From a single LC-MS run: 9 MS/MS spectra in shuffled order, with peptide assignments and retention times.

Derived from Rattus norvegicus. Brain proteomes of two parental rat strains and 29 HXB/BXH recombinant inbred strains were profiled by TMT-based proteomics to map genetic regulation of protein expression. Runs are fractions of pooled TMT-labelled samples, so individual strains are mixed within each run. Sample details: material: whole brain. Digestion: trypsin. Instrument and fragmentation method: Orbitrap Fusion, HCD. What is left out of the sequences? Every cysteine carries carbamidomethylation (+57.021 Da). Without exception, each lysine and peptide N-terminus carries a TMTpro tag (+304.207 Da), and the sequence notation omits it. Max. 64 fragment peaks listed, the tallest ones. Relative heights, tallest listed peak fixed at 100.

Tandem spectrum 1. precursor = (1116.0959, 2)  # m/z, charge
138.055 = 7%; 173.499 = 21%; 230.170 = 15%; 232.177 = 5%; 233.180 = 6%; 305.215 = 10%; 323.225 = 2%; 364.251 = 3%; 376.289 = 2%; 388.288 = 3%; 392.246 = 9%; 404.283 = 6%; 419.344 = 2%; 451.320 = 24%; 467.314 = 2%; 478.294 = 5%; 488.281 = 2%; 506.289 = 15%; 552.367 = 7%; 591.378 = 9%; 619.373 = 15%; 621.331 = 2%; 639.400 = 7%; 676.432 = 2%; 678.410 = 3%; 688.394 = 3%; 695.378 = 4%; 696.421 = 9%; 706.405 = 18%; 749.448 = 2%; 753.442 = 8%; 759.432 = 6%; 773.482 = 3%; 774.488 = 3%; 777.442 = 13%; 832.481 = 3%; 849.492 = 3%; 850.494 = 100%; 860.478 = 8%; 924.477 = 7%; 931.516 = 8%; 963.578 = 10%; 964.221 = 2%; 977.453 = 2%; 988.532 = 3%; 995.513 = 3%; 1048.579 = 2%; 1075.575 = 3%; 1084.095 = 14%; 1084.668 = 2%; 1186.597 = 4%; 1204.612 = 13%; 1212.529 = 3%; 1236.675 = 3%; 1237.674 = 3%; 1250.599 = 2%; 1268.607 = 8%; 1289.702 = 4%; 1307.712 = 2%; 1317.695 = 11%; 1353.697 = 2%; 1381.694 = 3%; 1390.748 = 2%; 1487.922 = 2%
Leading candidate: SNLSAM(+15.99)AGSEIPGGSTK
Estimated confidence: confident, 99%
Close rivals: none found
Annotation: 850.494: y6, 451.320: y1, 706.405: b4, 619.373: b3, 506.289: b2, 1084.095: parent-64^2, 777.442: b5, 1204.612: b10-64, 1317.695: b11-64, 305.215: intact tag, 963.578: y7, 591.378: a3, 696.421: y4, 392.246: b1, 931.516: b7-64, 1268.607: b10, 860.478: b6-64, 753.442: y5, 552.367: y2, 639.400: y3, 924.477: b6, 759.432: b5-18, 478.294: a2, 1289.702: y11-18, 832.481: y6-18, 1381.694: b11, 1237.674: y10+i, 1236.675: y10, 364.251: a1, 688.394: b4-18, 678.410: y4-18, 988.532: b8-64, 1075.575: b9-64, 995.513: b7, 1390.748: y12-64, 1250.599: b10-18, 1307.712: y11, 749.448: a5, 1353.697: a11, 488.281: b2-18
Elution time: 42.0 minutes

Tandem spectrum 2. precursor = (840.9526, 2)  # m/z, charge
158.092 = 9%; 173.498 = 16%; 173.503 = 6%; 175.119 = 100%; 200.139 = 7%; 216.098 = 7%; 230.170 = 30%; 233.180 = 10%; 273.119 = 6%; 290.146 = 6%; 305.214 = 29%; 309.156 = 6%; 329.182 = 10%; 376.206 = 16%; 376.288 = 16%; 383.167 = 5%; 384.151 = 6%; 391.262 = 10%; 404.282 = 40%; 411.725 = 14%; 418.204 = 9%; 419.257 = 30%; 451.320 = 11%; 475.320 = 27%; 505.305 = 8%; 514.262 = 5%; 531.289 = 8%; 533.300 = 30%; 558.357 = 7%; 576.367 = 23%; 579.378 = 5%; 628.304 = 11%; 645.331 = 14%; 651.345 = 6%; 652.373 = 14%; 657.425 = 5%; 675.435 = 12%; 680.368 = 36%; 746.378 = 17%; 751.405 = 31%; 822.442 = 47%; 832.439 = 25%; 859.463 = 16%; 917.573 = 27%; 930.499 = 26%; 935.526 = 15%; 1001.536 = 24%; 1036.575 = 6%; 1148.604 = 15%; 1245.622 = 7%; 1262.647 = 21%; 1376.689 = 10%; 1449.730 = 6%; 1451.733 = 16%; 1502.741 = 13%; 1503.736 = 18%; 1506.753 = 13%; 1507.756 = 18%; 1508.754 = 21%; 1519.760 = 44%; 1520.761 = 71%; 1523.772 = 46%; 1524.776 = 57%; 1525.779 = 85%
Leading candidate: NNFAALTNLQDR
Estimated confidence: confident, 99%
Close rivals: none found
Annotation: 175.119: y1, 822.442: b5, 680.368: b3, 751.405: b4, 533.300: b2, 419.257: b1, 305.214: intact tag, 930.499: y8, 832.439: parent-17^2, 1001.536: y9, 1262.647: y11, 746.378: y6, 859.463: y7, 1148.604: y10, 935.526: b6, 652.373: a3, 645.331: y5, 628.304: y5-17, 329.182: int LTN, 391.262: a1, 158.092: y1-17, 418.204: y3, 531.289: y4, 505.305: a2, 216.098: int TN, 1245.622: y11-17, 1036.575: b7, 290.146: y2, 273.119: y2-17, 514.262: y4-17
Elution time: 62.7 minutes

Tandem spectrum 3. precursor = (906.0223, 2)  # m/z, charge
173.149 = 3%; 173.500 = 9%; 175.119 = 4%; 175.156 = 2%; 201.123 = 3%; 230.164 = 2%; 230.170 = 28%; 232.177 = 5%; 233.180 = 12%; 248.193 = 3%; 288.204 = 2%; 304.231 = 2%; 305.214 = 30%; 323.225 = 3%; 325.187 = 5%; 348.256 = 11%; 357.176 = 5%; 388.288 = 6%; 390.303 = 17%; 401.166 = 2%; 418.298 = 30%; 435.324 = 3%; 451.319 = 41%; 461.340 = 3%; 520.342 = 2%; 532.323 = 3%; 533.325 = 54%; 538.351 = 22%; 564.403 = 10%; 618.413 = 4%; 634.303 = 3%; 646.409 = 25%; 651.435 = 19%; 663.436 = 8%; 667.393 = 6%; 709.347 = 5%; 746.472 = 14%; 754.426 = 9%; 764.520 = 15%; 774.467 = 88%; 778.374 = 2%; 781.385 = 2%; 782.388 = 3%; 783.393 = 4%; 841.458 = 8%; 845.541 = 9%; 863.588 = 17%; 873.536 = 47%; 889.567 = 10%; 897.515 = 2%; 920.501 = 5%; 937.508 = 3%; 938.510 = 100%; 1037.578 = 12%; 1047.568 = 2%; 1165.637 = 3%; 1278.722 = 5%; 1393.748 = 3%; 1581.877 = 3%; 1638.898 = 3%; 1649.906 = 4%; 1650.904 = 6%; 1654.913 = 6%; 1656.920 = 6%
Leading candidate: IDLQVPSSESK
Estimated confidence: confident, 99%
Close rivals: none found
Annotation: 938.510: y6, 774.467: b4, 533.325: b2, 873.536: b5, 451.319: y1, 305.214: intact tag, 418.298: b1, 646.409: b3, 538.351: y2, 390.303: a1, 746.472: a4, 1037.578: y7, 754.426: y4, 845.541: a5, 841.458: y5, 667.393: y3, 357.176: int DLQ, 920.501: y6-18, 325.187: int QVP, 1278.722: y9, 618.413: a3, 1393.748: y10, 1165.637: y8, 897.515: parent-17^2, 401.166: int PSSE, 520.342: y2-18
Elution time: 62.3 minutes

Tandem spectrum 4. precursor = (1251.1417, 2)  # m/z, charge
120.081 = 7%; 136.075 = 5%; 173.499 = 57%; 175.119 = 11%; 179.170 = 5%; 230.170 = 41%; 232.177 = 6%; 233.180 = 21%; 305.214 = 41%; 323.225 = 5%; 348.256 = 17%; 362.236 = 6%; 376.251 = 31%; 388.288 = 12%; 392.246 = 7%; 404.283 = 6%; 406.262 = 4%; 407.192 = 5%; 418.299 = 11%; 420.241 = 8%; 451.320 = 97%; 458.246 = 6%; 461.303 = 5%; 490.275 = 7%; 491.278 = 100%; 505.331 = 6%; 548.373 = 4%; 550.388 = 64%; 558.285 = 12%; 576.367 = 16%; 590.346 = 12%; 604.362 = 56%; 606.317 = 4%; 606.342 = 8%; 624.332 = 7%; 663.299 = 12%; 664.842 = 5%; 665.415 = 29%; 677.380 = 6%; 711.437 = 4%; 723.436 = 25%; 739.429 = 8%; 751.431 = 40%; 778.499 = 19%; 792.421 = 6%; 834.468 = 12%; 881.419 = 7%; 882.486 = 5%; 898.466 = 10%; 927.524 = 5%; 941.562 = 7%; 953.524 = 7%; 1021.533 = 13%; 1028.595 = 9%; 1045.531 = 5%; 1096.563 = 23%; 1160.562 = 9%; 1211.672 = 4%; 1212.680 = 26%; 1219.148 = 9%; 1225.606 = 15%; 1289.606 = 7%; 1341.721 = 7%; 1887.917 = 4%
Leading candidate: ADIFM(+15.99)FDEPSSYLDVK
Estimated confidence: confident, 99%
Close rivals: none found
Annotation: 491.278: b2, 451.320: y1, 550.388: y2, 604.362: b3, 305.214: intact tag, 751.431: b4, 376.251: b1, 665.415: y3, 1212.680: y8, 723.436: a4, 1096.563: b7-64, 778.499: y4, 348.256: a1, 576.367: a3, 1225.606: b8-64, 663.299: int PSSYLD, 834.468: b5-64, 898.466: b5, 1160.562: b7, 1219.148: parent-64^2, 1028.595: y6, 941.562: y5, 1341.721: y9, 1289.606: b8, 120.081: imm(F), 1045.531: b6, 136.075: imm(Y)
Elution time: 94.0 minutes

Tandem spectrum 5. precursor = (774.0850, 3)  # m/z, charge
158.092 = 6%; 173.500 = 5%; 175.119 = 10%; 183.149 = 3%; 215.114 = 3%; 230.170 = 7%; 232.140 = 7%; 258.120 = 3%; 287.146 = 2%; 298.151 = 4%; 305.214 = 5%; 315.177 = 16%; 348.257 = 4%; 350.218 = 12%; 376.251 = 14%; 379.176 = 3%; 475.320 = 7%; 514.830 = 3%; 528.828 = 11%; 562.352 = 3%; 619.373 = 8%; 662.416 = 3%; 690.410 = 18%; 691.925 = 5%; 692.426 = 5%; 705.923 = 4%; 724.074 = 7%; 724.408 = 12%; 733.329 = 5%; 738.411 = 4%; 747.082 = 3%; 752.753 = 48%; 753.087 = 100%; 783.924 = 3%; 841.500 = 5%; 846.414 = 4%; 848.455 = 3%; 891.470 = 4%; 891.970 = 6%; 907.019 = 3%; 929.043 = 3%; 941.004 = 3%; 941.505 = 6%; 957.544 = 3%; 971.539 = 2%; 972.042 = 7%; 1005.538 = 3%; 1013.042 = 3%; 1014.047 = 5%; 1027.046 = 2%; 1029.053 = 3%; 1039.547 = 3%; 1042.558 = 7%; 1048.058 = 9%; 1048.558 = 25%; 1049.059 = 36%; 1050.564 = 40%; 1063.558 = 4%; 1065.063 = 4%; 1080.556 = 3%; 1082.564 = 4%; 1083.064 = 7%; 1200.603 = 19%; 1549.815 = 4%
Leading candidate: AVSGAPLRPGTVLGTMEM(+15.99)GR
Estimated confidence: confident, 98%
Close rivals: none found
Annotation: 753.087: parent-64^3+i, 752.753: parent-64^3, 1200.603: y12-64, 690.410: b5, 315.177: y3-64, 376.251: b1, 528.828: b8^2, 175.119: y1, 619.373: b4, 232.140: y2, 475.320: b2, 158.092: y1-17, 733.329: y7-64, 841.500: b15^2, 305.214: intact tag, 348.257: a1, 846.414: y8-64, 1065.063: b19-17^2, 705.923: b12^2, 215.114: y2-17, 562.352: b3, 907.019: b16^2, 662.416: a5, 379.176: y3, 971.539: b17^2
Elution time: 65.7 minutes

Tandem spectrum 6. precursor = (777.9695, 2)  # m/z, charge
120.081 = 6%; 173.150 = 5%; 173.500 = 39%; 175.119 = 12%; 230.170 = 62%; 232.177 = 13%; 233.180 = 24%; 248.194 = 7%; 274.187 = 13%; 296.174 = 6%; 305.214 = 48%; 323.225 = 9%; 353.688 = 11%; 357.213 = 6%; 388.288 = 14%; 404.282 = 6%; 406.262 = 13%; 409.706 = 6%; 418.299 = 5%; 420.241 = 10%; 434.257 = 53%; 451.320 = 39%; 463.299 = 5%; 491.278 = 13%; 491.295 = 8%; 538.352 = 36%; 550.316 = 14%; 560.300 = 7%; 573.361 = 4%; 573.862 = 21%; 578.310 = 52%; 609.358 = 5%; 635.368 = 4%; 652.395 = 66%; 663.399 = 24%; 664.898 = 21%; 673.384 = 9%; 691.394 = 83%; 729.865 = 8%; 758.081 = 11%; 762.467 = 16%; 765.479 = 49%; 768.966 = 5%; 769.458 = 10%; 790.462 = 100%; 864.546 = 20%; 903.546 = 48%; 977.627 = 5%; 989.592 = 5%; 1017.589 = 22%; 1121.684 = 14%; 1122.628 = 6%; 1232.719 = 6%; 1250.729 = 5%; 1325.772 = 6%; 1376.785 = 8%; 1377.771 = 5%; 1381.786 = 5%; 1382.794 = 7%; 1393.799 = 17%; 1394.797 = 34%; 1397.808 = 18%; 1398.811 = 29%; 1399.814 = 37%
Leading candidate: EGSLVINSK
Estimated confidence: confident, 99%
Close rivals: none found
Annotation: 790.462: b5, 691.394: b4, 652.395: y3, 434.257: b1, 578.310: b3, 765.479: y4, 903.546: b6, 305.214: intact tag, 451.320: y1, 538.352: y2, 663.399: a4, 1017.589: b7, 864.546: y5, 762.467: a5, 1121.684: y8, 550.316: a3, 406.262: a1, 491.278: b2, 769.458: parent-17^2, 673.384: b4-18, 560.300: b3-18, 357.213: int GSLV, 989.592: a7, 977.627: y6, 768.966: parent-18^2, 635.368: y3-17
Elution time: 43.8 minutes

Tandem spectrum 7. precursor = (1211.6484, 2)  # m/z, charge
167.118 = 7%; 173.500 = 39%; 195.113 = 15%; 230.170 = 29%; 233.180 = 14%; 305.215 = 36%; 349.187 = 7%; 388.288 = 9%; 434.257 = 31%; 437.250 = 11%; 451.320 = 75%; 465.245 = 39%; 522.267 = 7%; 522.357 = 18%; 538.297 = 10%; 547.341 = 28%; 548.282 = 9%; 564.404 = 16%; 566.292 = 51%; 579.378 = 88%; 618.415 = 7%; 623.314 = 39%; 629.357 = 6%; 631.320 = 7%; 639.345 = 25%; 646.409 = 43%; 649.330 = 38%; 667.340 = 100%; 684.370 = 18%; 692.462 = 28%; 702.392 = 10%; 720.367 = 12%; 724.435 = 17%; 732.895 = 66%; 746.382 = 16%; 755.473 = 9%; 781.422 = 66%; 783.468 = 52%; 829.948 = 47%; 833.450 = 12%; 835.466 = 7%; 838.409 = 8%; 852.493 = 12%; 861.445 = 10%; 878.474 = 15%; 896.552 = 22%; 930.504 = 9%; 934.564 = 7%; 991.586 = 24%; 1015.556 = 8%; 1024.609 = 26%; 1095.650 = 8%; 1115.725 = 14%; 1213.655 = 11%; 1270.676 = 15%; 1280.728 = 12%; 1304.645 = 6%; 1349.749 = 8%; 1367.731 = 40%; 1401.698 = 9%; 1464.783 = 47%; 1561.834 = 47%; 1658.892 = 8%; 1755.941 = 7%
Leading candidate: CTTPPPPPGPTYQCLK
Estimated confidence: probable, 90%
Close rivals: none found
Annotation: 667.340: b3, 451.320: y1, 732.895: y10^2, 781.422: y11^2, 566.292: b2, 1561.834: y11, 1464.783: y10, 829.948: y12^2, 1367.731: y9, 465.245: b1, 649.330: b3-18, 305.215: intact tag, 639.345: a3, 684.370: y9^2, 724.435: y3, 746.382: b4-18, 564.404: y2, 1270.676: y8, 195.113: int PP, 878.474: y13^2, 833.450: a5, 852.493: y4, 437.250: a1, 1213.655: y7, 861.445: b5, 538.297: a2, 548.282: b2-18, 1015.556: y5, 1658.892: y12, 349.187: int PPPG, 835.466: y4-17, 167.118: int PP-28, 1755.941: y13
Elution time: 53.6 minutes

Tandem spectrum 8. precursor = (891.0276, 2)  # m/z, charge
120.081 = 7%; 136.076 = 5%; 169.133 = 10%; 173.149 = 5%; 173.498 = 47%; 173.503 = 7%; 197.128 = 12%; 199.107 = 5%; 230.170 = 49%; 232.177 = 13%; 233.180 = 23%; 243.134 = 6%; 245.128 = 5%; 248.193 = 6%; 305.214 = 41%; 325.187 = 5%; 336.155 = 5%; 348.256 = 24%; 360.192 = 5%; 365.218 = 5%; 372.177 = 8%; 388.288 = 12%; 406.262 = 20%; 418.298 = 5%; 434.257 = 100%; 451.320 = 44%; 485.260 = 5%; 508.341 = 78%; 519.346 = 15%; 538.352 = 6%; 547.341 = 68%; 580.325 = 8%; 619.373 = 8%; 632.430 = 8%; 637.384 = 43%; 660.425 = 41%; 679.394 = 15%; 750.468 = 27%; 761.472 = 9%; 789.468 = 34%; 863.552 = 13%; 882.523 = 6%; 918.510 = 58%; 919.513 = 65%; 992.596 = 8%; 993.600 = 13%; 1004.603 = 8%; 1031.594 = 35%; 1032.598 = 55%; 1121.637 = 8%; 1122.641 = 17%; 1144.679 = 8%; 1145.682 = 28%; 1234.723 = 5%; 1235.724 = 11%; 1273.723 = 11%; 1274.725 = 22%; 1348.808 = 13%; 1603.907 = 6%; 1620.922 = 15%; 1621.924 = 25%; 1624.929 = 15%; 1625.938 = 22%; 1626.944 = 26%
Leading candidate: ELLEELLEGK
Estimated confidence: confident, 99%
Close rivals: none found
Annotation: 434.257: b1, 508.341: y2, 547.341: b2, 919.513: b5+i, 918.510: b5, 451.320: y1, 637.384: y3, 305.214: intact tag, 660.425: b3, 1031.594: b6, 789.468: b4, 750.468: y4, 406.262: a1, 519.346: a2, 863.552: y5, 1273.723: b8, 761.472: a4, 1144.679: b7, 992.596: y6, 1121.637: y7, 619.373: y3-18, 372.177: int LEE, 632.430: a3, 243.134: int LE, 882.523: parent-17^2, 1234.723: y8, 485.260: int LLEE
Elution time: 98.1 minutes

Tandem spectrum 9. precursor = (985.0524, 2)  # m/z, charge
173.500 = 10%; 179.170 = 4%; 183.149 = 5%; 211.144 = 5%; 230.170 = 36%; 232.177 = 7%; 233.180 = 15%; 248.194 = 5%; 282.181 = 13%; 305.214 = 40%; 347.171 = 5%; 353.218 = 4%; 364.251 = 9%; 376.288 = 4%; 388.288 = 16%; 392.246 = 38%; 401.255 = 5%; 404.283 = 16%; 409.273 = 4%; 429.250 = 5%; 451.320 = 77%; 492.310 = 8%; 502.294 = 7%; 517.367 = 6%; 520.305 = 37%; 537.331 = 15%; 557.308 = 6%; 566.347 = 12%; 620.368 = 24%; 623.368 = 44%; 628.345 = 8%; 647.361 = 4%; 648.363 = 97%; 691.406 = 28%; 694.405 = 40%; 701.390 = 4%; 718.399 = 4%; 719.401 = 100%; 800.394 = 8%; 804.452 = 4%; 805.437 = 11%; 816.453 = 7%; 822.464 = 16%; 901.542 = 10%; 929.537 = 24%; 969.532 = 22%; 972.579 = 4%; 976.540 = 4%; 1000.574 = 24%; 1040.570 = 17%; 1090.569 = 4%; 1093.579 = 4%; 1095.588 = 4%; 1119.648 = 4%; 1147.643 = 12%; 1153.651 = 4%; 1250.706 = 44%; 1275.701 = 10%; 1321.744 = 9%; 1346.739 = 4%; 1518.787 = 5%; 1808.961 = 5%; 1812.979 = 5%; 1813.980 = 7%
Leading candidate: SQQAPLAFQAGDK
Estimated confidence: confident, 99%
Close rivals: none found
Annotation: 719.401: b4, 648.363: b3, 451.320: y1, 623.368: y3, 1250.706: y9, 694.405: y4, 305.214: intact tag, 392.246: b1, 520.305: b2, 691.406: a4, 1000.574: b7, 929.537: b6, 620.368: a3, 969.532: y6, 1040.570: y7, 822.464: y5, 282.181: int APL, 1147.643: b8, 566.347: y2, 805.437: y5-17, 901.542: a6, 1275.701: b9, 364.251: a1, 1321.744: y10, 492.310: a2, 628.345: int PLAFQA, 816.453: b5, 502.294: b2-18, 557.308: int PLAFQ, 211.144: int PL, 429.250: int PLAF, 1518.787: b12, 183.149: int PL-28, 347.171: int AFQ, 701.390: b4-18, 1119.648: a8, 804.452: y5-18, 1153.651: y8, 1346.739: b10, 353.218: int APLA, 976.540: parent-17^2, 972.579: a7
Elution time: 50.1 minutes